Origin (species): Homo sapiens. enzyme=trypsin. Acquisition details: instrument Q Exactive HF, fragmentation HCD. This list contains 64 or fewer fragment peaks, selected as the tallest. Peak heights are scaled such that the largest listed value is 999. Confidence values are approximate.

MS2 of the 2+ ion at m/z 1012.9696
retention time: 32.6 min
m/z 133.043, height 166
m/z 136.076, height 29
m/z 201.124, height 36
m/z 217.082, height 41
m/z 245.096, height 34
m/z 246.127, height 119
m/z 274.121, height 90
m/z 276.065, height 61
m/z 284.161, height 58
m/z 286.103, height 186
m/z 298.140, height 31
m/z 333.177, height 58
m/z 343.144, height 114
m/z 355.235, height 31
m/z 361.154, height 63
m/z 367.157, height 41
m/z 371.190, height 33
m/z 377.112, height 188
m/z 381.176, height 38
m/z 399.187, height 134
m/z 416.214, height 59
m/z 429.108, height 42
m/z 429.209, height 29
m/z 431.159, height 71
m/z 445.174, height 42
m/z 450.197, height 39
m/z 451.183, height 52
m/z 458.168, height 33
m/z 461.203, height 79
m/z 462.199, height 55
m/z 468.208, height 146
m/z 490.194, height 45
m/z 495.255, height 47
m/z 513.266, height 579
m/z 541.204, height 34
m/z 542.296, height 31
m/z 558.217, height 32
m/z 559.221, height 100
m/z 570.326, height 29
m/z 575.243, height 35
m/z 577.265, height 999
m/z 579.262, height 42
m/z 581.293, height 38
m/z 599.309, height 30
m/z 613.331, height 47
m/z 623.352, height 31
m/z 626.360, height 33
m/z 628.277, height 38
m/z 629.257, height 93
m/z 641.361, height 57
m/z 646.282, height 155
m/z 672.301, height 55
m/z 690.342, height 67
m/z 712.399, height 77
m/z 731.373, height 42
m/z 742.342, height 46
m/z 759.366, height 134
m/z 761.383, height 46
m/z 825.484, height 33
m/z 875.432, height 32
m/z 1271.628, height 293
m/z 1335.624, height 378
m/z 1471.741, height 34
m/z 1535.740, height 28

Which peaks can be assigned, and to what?
133.043,imm. C(cam)
217.082,b2
333.177,y3
343.144,internal-C[+57.0215]LS-H2O
361.154,internal-C[+57.0215]LS
377.112,b3
416.214,y4-CH4SO
431.159,internal-PM[+15.9949]GE
461.203,internal-PSFE
462.199,y4-H2O
490.194,b4
513.266,y5-CH4SO
559.221,b5-H2O
575.243,internal-PSFEN
577.265,y5
646.282,internal-PSFENA
672.301,b6-H2O
690.342,y6
759.366,y14-H2O++
761.383,y7
875.432,y8
1271.628,y12-CH4SO
1335.624,y12
1471.741,y14-CH4SO
1535.740,y14

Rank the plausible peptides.
1. TDC[+57.0215]LSLPSFENAIPM[+15.9949]GEK (very high, 99%)

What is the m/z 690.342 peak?
mz=690.342; ion=y6; description=the last 6 residues (IPMGEK), charge 1+

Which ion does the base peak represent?
m/z: 577.265 | Ion: y5 | Description: the last 5 residues (PMGEK), charge 1+

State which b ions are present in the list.
b2, b3 and b4.

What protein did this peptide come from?
Complement factor H (CFH, P08603), residues 987 to 1004.